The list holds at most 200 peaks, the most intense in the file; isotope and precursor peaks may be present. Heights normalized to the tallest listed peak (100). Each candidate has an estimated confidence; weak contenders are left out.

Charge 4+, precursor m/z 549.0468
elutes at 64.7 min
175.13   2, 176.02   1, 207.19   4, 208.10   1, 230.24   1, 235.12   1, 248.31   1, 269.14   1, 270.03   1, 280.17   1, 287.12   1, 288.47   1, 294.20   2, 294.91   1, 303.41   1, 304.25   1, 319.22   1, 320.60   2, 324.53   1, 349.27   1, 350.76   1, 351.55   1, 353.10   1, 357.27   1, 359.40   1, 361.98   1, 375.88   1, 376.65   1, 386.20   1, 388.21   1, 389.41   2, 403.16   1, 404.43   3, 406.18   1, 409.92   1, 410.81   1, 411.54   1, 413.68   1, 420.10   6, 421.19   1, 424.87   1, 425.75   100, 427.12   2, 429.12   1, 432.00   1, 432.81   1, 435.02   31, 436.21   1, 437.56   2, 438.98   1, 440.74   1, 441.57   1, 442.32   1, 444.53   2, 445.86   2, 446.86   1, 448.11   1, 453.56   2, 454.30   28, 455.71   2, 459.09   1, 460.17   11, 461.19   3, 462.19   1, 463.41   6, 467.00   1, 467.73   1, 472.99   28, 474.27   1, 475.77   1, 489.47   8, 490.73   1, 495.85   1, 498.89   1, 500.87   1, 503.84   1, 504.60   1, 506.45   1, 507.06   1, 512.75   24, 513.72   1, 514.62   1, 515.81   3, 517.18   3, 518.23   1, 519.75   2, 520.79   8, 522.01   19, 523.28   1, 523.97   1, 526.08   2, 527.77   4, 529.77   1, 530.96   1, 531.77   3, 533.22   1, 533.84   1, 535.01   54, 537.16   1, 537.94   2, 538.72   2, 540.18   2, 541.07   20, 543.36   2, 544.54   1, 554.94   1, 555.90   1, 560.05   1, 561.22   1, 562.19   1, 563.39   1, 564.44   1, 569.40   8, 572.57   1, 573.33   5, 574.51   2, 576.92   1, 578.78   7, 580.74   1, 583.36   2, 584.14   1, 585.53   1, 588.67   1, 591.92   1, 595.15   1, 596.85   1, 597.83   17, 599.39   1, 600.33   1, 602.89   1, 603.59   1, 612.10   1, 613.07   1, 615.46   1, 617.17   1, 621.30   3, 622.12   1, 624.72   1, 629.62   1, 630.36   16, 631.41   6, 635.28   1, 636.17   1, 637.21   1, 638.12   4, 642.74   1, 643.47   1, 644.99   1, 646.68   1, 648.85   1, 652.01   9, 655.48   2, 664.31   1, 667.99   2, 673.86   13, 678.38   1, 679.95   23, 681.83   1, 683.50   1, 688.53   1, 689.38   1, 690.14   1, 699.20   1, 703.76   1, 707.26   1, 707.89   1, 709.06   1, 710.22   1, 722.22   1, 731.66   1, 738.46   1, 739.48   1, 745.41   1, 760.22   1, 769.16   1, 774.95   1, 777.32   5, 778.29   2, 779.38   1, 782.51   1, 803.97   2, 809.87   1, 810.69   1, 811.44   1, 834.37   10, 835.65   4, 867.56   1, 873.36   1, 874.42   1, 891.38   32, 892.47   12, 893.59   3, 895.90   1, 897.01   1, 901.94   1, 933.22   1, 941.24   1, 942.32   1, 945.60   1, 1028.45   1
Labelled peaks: y1 (175.13), b3 2+ (404.43), y4 (460.17), y4 isotope (461.19), b9 3+ (472.99), b10 3+ (522.01), b5 2+ (535.01), b11 3+ (541.07), y5 (573.33), y5 isotope (574.51), b13 3+ (597.83), y6 (630.36), y6 isotope (631.41), b7 2+ (652.01), b15 3+ (673.86), y7 (777.32), y7 isotope (778.29), y15 2+ (803.97), y8 (834.37), y9 (891.38), y9 isotope (892.47)
Peptide call: (+229.16)-K(+229.16)YGTC(+57.02)PHGGFGLGVER
Reliability: very high
Modified residues: a TMT 6/10/11-plex tag on the N-terminus, a TMT 6/10/11-plex tag on K1 and carbamidomethylation on C5; Explained intensity: 41%; Bonds covered: 11 of 15; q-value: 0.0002; From protein: asparagine--tRNA ligase (PAPYR_7293, A0ABQ8UDE5); Position in protein: 499-514; Species: Paratrimastix pyriformis; Measured neutral mass: 2192.158 Da

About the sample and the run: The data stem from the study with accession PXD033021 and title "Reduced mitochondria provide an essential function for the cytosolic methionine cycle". Sample from Paratrimastix pyriformis. Sample details: material: cells; tmt channels: differential centrifugation subcellular fractions (LOPIT). The protein sample was treated with trypsin for digestion. Recorded with CID fragmentation (instrument: Orbitrap Fusion). Fragment tolerance: 0.5 m/z.